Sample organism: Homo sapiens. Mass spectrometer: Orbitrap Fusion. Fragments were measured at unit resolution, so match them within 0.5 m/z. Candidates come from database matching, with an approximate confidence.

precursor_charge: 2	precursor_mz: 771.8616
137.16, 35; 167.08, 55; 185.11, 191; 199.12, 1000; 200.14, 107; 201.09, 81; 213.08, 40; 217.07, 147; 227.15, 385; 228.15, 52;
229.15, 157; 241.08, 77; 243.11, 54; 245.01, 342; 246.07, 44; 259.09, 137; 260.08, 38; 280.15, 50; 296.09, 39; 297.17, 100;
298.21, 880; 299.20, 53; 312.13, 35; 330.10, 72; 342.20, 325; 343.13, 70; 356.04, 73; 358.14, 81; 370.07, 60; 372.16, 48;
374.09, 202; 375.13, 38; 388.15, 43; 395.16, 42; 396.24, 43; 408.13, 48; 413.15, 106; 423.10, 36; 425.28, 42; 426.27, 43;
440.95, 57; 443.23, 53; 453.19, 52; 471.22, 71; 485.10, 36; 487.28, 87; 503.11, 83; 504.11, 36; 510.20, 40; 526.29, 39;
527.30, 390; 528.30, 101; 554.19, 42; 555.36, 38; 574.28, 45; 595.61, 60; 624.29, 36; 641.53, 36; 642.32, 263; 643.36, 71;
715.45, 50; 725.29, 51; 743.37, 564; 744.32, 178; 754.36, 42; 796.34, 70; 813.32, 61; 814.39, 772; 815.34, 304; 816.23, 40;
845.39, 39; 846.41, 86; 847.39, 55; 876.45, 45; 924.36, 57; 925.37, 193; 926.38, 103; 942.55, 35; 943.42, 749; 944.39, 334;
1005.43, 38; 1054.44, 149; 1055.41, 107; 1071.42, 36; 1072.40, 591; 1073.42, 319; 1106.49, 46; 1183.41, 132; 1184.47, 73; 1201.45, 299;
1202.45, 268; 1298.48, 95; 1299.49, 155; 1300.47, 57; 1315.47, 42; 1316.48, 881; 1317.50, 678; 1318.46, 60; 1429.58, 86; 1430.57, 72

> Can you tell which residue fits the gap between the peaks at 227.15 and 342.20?
Observed difference: 115.05. Matching residue: aspartate (D). Residue mass: 115.03.

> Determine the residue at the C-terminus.
Arginine, R.

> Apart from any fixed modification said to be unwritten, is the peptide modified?
Yes. Modification list: a heavy SILAC label on R13.

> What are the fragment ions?
y1 +R[Label:13C(6)15N(4)] 185.11
y2 +L 298.21
y3 +D 413.15
y4 +N 527.30
y5 +D 642.32
y6 +T 743.37
y6^2 372.16
y7 +A 814.39
y8 +E 943.42
y9 +E 1072.40
y10 +E 1201.45
y11 +D 1316.48
y12 +L 1429.58
y12^2 715.45
b2 +LL 227.15
b3 +D 342.20
b4 +E 471.22
y1-H2O 167.08
y2-H2O 280.15
y3-H2O 395.16
y3-NH3 396.24
y4-NH3 510.20
y5-H2O 624.29
y6-H2O 725.29
y7-H2O 796.34
y8-H2O 925.37
y9-H2O 1054.44
y10-H2O 1183.41
y11-H2O 1298.48
y11-NH3 1299.49
b4-H2O 453.19
a2 199.12
a4 443.23
y4+i 528.30
y5+i 643.36
y6+i 744.32
y7+i 815.34
y8+i 944.39
y9+i 1073.42
y10+i 1202.45
y11-NH3+i 1300.47
y11+i 1317.50
y12+i 1430.57

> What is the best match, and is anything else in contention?
LLDEEEATDNDLR[Label:13C(6)15N(4)] (prob. 0.99)

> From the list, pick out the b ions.
b2, b3 and b4.

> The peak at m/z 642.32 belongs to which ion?
Peak at m/z 642.32, assigned y5: the last 5 residues (DNDLR), charge 1+.

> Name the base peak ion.
Peak m/z 199.12 -> a2: the first 2 residues (LL), charge 1+, minus CO.